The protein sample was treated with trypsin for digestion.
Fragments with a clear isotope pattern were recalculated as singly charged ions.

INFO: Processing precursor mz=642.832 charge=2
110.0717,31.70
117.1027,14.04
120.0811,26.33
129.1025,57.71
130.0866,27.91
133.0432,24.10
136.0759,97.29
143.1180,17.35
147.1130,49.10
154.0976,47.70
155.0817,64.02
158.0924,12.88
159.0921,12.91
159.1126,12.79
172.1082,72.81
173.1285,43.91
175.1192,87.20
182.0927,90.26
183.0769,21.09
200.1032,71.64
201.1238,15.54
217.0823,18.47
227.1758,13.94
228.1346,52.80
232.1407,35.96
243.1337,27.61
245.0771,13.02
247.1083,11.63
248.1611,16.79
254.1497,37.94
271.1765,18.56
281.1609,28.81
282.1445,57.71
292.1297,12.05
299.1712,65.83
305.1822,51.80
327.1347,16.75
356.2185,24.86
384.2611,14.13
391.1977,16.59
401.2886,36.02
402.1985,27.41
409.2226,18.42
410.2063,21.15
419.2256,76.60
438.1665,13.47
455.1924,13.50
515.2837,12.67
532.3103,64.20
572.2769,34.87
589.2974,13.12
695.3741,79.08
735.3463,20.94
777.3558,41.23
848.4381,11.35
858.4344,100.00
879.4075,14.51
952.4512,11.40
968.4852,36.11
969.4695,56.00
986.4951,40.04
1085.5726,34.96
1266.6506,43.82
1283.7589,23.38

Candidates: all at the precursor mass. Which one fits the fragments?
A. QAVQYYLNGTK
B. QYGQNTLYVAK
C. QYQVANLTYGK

QAVQYYLNGTK, choice A. Match counts for b and y ions: 11 for A, 2 for B and 3 for C.

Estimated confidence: near certain
Interpreted peaks: 147.1130 = y(1), 248.1611 = y(2), 305.1822 = y(3), 419.2256 = y(4), 532.3103 = y(5), 695.3741 = y(6), 858.4344 = y(7), 986.4951 = y(8), 1085.5726 = y(9), 200.1032 = b(2), 299.1712 = b(3), 129.1025 = y(1)-H2O, 130.0866 = y(1)-NH3, 402.1985 = y(4)-NH3, 515.2837 = y(5)-NH3, 968.4852 = y(8)-H2O, 969.4695 = y(8)-NH3, 182.0927 = b(2)-H2O, 183.0769 = b(2)-NH3, 281.1609 = b(3)-H2O, 282.1445 = b(3)-NH3, 409.2226 = b(4)-H2O, 410.2063 = b(4)-NH3, 572.2769 = b(5)-H2O, 735.3463 = b(6)-H2O, 848.4381 = b(7)-H2O, 172.1082 = a(2), 271.1765 = a(3), 228.1346 = int VQ, 292.1297 = int QY, 327.1347 = int YY, 391.1977 = int VQY, 455.1924 = int QYY, 136.0759 = Y immonium